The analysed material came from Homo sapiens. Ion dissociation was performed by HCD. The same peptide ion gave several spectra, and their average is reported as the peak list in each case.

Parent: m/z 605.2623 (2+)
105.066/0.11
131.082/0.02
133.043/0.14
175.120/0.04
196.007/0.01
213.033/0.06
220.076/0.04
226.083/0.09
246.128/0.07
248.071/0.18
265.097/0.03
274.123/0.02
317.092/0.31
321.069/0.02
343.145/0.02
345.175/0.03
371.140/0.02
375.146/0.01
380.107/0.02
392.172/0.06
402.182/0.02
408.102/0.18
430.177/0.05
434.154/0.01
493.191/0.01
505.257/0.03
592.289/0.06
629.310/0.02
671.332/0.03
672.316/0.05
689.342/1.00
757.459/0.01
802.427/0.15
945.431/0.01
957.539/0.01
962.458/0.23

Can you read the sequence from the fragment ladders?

For the precursor at m/z 605.2623 in charge state 2+, the neutral mass is 1208.510 Da.

Start at 19.018 (water plus a proton) and follow the y series from the C-terminus:
y1 175.120: +156.102 = R
y3 392.172: +217.052 = maybe C + N; order not shown
y4 505.257: +113.085 = L/I
y5 592.289: +87.032 = S
y6 689.342: +97.053 = P
y7 802.427: +113.085 = L/I
y? 962.458: +160.031 = maybe C + G; order not shown
Spacing between the final y ion and MH+: 247.06 = residues left unassigned

b series, read from the N-terminus, beginning at a proton (1.007):
b? 248.071: +247.064 = residues left unassigned
b? 408.102: +160.031 = maybe C + G; order not shown

Reading, N- to C-terminus: [247.064 Da][160.031 Da]LPSL[217.052 Da]R (unresolved stretches are given as masses). L is written for L/I.

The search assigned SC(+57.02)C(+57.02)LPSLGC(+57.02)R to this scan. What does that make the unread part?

SC(+57.02) accounts for the 247.064 gap (calc. 247.063).
C(+57.02) accounts for the 160.031 gap (calc. 160.031).
GC(+57.02) accounts for the 217.052 gap (calc. 217.052).
Whole peptide: calculated 1208.510 Da, measured 1208.510.

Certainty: 0.99
Peak labels: 133.043 [immonium C(cam)]; 175.120 [y1]; 220.076 [a2]; 246.128 [internal C(+57.02)L-CO]; 248.071 [b2]; 274.123 [internal C(+57.02)L]; 321.069 [internal C(+57.02)C(+57.02)]; 345.175 [y6²⁺]; 375.146 [y3-NH3]; 380.107 [a3]; 392.172 [y3]; 408.102 [b3]; 434.154 [internal C(+57.02)C(+57.02)L]; 505.257 [y4]; 592.289 [y5]; 671.332 [y6-H2O]; 672.316 [y6-NH3]; 689.342 [y6]; 802.427 [y7]; 945.431 [y8-NH3]; 962.458 [y8]